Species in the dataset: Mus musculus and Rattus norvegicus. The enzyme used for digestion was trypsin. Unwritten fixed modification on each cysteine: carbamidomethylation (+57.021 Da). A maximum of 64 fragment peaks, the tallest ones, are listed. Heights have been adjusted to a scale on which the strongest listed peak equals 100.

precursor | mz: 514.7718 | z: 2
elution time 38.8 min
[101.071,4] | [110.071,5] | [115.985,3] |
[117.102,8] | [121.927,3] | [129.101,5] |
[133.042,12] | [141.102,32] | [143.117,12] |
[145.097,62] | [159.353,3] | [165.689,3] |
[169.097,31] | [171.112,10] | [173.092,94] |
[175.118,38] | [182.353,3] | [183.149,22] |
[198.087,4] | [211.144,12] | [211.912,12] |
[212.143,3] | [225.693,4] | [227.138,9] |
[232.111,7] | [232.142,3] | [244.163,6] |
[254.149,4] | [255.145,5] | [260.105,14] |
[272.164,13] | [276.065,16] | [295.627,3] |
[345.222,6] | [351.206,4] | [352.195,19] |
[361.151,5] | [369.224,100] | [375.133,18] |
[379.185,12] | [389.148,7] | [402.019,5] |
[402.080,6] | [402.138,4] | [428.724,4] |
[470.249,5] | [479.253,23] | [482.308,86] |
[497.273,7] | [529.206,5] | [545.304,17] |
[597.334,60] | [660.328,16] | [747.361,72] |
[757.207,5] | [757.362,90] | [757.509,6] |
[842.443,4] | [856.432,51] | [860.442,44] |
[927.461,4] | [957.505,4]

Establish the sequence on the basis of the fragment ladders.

The precursor, m/z 514.7718 with charge state 2+, has neutral mass 1027.529 Da.

y ions: C-terminus first, starting mass water plus a proton (19.018):
y1 175.118: +156.100 = R
y2 232.142: +57.024 = G
y3 345.222: +113.080 = L/I
y5 545.304: +200.082 = tentatively A + E, order unknown
y6 660.328: +115.024 = D
y7 747.361: +87.033 = S
y8 860.442: +113.081 = L/I
y9 957.505: +97.063 = P
Whole peptide (MH+) minus the last y ion: 71.03 = A

Combined: APLSD<200.082>LGR. These steps give only the mass of each gap. Mass does not tell L from I, so L stands for either.

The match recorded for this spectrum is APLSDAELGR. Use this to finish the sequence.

The gap of 200.082 is AE, calculated 200.080.
Total: 1027.530 Da calculated, 1027.529 Da from the precursor.

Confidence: almost certain, 99%
Matched peaks: 141.102 = a2 | 169.097 = b2 | 175.118 = y1 | 232.142 = y2 | 345.222 = y3 | 351.206 = b4-H2O | 470.249 = y9-H2O++ | 479.253 = y9++ | 545.304 = y5 | 660.328 = y6 | 747.361 = y7 | 842.443 = y8-H2O | 860.442 = y8 | 957.505 = y9
Another precursor seems to contribute: TAVCDIPPR/2 at m/z 514.76, with 173.092 = b2 | 272.164 = b3 | 369.224 = y3 | 482.308 = y4 | 597.334 = y5 | 757.362 = b7 | 856.432 = y7 | 927.461 = y8